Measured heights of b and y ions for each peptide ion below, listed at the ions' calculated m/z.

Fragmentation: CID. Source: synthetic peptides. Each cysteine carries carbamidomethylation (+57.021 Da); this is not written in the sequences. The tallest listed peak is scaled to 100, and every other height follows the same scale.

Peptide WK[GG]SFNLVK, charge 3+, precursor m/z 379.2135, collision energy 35
[147.113,22%] (y1)
[180.136,1%] (y3(2+))
[215.116,15%] (b2(2+))
[237.158,9%] (y4(2+))
[246.181,46%] (y2)
[258.632,3%] (b3(2+))
[310.692,9%] (y5(2+))
[332.166,25%] (b4(2+))
[354.208,100%] (y6(2+))
[359.265,68%] (y3)
[389.188,22%] (b5(2+))
[429.224,22%] (b2)
[445.730,15%] (b6(2+))
[473.308,58%] (y4)
[475.277,84%] (y7(2+))
[495.264,12%] (b7(2+))
[516.257,3%] (b3)
[620.377,8%] (y5)
[663.325,5%] (b4)
[707.409,31%] (y6)
[777.368,6%] (b5)
[890.452,4%] (b6)

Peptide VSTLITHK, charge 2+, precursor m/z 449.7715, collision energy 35
[147.113,10%] (y1)
[187.108,31%] (b2)
[249.655,40%] (y4(2+))
[284.172,10%] (y2)
[288.155,8%] (b3)
[306.197,2%] (y5(2+))
[356.721,87%] (y6(2+))
[376.719,4%] (b7(2+))
[385.219,48%] (y3)
[400.237,63%] (y7(2+))
[401.239,37%] (b4)
[498.303,65%] (y4)
[514.324,8%] (b5)
[611.388,40%] (y5)
[615.371,4%] (b6)
[712.435,100%] (y6)
[752.430,21%] (b7)
[799.467,40%] (y7)

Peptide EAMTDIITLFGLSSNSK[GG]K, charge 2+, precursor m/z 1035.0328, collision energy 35
[389.251,4%] (y2)
[433.175,1%] (b4)
[476.283,5%] (y3)
[548.202,4%] (b5)
[590.326,9%] (y4)
[597.828,2%] (y10(2+))
[648.351,2%] (y11(2+))
[661.286,14%] (b6)
[677.358,22%] (y5)
[704.893,2%] (y12(2+))
[761.435,4%] (y13(2+))
[764.390,49%] (y6)
[774.370,12%] (b7)
[818.949,3%] (y14(2+))
[869.473,9%] (y15(2+))
[875.418,11%] (b8)
[877.474,20%] (y7)
[934.495,100%] (y8)
[961.980,5%] (b17(2+))
[970.512,24%] (y17(2+))
[988.502,13%] (b9)
[1081.564,91%] (y9)
[1135.570,11%] (b10)
[1192.592,7%] (b11)
[1194.648,28%] (y10)
[1295.695,64%] (y11)
[1305.676,6%] (b12)
[1392.708,5%] (b13)
[1408.779,31%] (y12)
[1521.864,6%] (y13)
[1636.891,3%] (y14)
[1680.815,1%] (b16)
[1737.938,2%] (y15)
[1922.953,2%] (b17)

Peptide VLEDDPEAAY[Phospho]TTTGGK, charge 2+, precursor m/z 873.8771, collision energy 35
[261.156,2%] (y3)
[342.202,25%] (b3)
[362.203,7%] (y4)
[457.229,6%] (b4)
[463.251,4%] (y5)
[475.205,2%] (y9(2+))
[539.726,3%] (y10(2+))
[564.299,17%] (y6)
[572.256,30%] (b5)
[588.253,34%] (y11(2+))
[645.766,8%] (y12(2+))
[669.309,4%] (b6)
[703.280,14%] (y13(2+))
[767.801,26%] (y14(2+))
[798.352,18%] (b7)
[807.328,36%] (y7)
[824.343,45%] (y15(2+))
[878.366,6%] (y8)
[940.426,14%] (b9)
[949.403,30%] (y9)
[1078.445,6%] (y10)
[1175.498,100%] (y11)
[1183.455,9%] (b10)
[1284.503,4%] (b11)
[1290.525,20%] (y12)
[1385.551,2%] (b12)
[1405.552,19%] (y13)
[1486.599,4%] (b13)
[1534.594,5%] (y14)
[1543.620,1%] (b14)
[1600.641,8%] (b15)

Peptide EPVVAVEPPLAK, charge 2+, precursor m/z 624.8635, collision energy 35
[218.150,1%] (y2)
[326.171,1%] (b3)
[377.229,1%] (y7(2+))
[425.239,5%] (b4)
[428.287,1%] (y4)
[462.282,9%] (y9(2+))
[496.277,6%] (b5)
[511.816,7%] (y10(2+))
[525.340,76%] (y5)
[595.345,8%] (b6)
[654.382,89%] (y6)
[724.388,8%] (b7)
[753.451,100%] (y7)
[824.488,83%] (y8)
[923.556,14%] (y9)
[1022.624,2%] (y10)
[1102.614,1%] (b11)

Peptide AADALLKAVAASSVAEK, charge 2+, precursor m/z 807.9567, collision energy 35
[258.108,7%] (b3)
[276.155,3%] (y2)
[329.146,5%] (b4)
[347.193,8%] (y3)
[442.230,20%] (b5)
[446.261,4%] (y4)
[462.779,1%] (b10(2+))
[466.756,3%] (y10(2+))
[498.298,5%] (b11(2+))
[530.803,5%] (y11(2+))
[533.293,7%] (y5)
[555.314,23%] (b6)
[585.330,2%] (b13(2+))
[587.346,5%] (y12(2+))
[620.325,21%] (y6)
[634.864,2%] (b14(2+))
[643.888,4%] (y13(2+))
[670.383,3%] (b15(2+))
[679.406,32%] (y14(2+))
[683.409,7%] (b7)
[691.362,33%] (y7)
[734.904,4%] (b16(2+))
[736.920,18%] (y15(2+))
[754.446,40%] (b8)
[762.399,54%] (y8)
[772.438,4%] (y16(2+))
[853.514,29%] (b9)
[861.468,47%] (y9)
[924.551,22%] (b10)
[932.505,100%] (y10)
[995.588,15%] (b11)
[1060.600,62%] (y11)
[1082.620,7%] (b12)
[1169.652,3%] (b13)
[1173.684,31%] (y12)
[1268.721,5%] (b14)
[1286.768,4%] (y13)
[1339.758,7%] (b15)
[1468.801,7%] (b16)

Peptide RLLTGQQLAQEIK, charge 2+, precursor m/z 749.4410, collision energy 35
[260.197,17%] (y2)
[270.192,4%] (b2)
[383.277,8%] (b3)
[389.239,5%] (y3)
[399.235,4%] (b7(2+))
[415.243,4%] (y7(2+))
[455.777,9%] (b8(2+))
[479.272,1%] (y8(2+))
[484.324,9%] (b4)
[491.296,10%] (b9(2+))
[507.783,4%] (y9(2+))
[517.298,13%] (y4)
[541.346,6%] (b5)
[555.325,14%] (b10(2+))
[558.306,3%] (y10(2+))
[588.335,24%] (y5)
[619.846,54%] (b11(2+))
[669.404,17%] (b6)
[676.388,22%] (b12(2+))
[701.419,17%] (y6)
[797.463,28%] (b7)
[829.478,4%] (y7)
[910.547,53%] (b8)
[957.536,3%] (y8)
[981.584,67%] (b9)
[1014.558,6%] (y9)
[1109.643,38%] (b10)
[1115.605,10%] (y10)
[1228.690,3%] (y11)
[1238.685,100%] (b11)
[1341.774,3%] (y12)
[1351.769,40%] (b12)

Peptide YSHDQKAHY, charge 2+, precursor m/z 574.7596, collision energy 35
[182.081,1%] (y1)
[319.140,12%] (y2)
[381.182,1%] (y6(2+))
[388.162,10%] (b3)
[390.177,6%] (y3)
[449.712,100%] (y7(2+))
[484.223,89%] (b8(2+))
[493.228,58%] (y8(2+))
[503.188,18%] (b4)
[518.272,7%] (y4)
[631.247,3%] (b5)
[646.331,13%] (y5)
[759.342,5%] (b6)
[761.358,21%] (y6)
[830.379,5%] (b7)
[898.417,4%] (y7)
[967.438,4%] (b8)

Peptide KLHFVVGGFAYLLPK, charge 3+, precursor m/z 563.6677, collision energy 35
[242.186,3%] (b2)
[244.166,40%] (y2)
[263.660,3%] (b4(2+))
[313.195,28%] (b5(2+))
[317.202,6%] (y5(2+))
[352.721,7%] (y6(2+))
[357.250,28%] (y3)
[362.729,81%] (b6(2+))
[379.245,12%] (b3)
[391.240,19%] (b7(2+))
[419.750,35%] (b8(2+))
[426.255,20%] (y7(2+))
[454.766,3%] (y8(2+))
[470.334,32%] (y4)
[483.276,10%] (y9(2+))
[493.285,80%] (b9(2+))
[526.314,13%] (b4)
[528.803,68%] (b10(2+))
[532.811,32%] (y10(2+))
[582.345,3%] (y11(2+))
[610.335,22%] (b11(2+))
[625.382,44%] (b5)
[633.397,91%] (y5)
[655.879,7%] (y12(2+))
[666.877,37%] (b12(2+))
[704.434,100%] (y6)
[723.419,90%] (b13(2+))
[724.450,62%] (b6)
[771.945,5%] (b14(2+))
[780.951,3%] (y14(2+))
[781.472,18%] (b7)
[838.493,19%] (b8)
[851.503,18%] (y7)
[908.524,25%] (y8)
[965.545,63%] (y9)
[985.562,7%] (b9)
[1056.599,5%] (b10)
[1064.614,15%] (y10)